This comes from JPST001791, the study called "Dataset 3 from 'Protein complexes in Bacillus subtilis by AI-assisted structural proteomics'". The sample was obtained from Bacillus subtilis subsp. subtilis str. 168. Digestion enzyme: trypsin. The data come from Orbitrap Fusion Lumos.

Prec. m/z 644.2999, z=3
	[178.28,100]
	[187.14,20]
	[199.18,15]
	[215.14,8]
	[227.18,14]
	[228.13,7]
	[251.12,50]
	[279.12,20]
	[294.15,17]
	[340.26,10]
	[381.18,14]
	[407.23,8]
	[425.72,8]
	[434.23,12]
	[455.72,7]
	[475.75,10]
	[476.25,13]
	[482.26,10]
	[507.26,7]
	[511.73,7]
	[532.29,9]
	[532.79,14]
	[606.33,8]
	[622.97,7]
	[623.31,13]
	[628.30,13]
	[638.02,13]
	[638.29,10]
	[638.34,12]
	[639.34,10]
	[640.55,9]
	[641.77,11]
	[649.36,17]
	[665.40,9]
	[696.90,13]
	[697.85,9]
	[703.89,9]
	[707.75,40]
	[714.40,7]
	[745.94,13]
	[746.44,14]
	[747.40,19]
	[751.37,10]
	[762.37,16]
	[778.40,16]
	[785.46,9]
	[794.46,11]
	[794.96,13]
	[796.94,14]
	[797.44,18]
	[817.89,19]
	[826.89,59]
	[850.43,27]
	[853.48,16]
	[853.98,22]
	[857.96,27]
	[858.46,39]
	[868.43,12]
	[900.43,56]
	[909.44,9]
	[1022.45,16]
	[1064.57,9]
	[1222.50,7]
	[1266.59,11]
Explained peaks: y2 294.15, y3 407.23, y5 649.36, y6 778.40, y7 909.44, y10 1266.59, y11^2 697.85, y12^2 762.37, y13^2 826.89, y14^2 900.43, b2 279.12, b8 1022.45, b8^2 511.73, b10^2 641.77, y6-CH4SO 714.40, y13-H2O^2 817.89, y14-CH4SO^2 868.43, b6-NH3^2 381.18, a2 251.12, precursor-CH4SO^3 622.97, precursor-H2O^3 638.29, precursor-CH4SO^3 M+1 623.31
Assignment: MFEEKLDEMEELLM(ox)K
ID confidence: 0.99
PTMs: oxidation on M14 | Elemental formula: C83H135N17O29S3 | Monoisotopic mass: 1929.8774 Da | Bonds covered: 10 of 14 | Taxon: Bacillus subtilis | Order taken from the database: L6-E8, E11-L12, M14-K15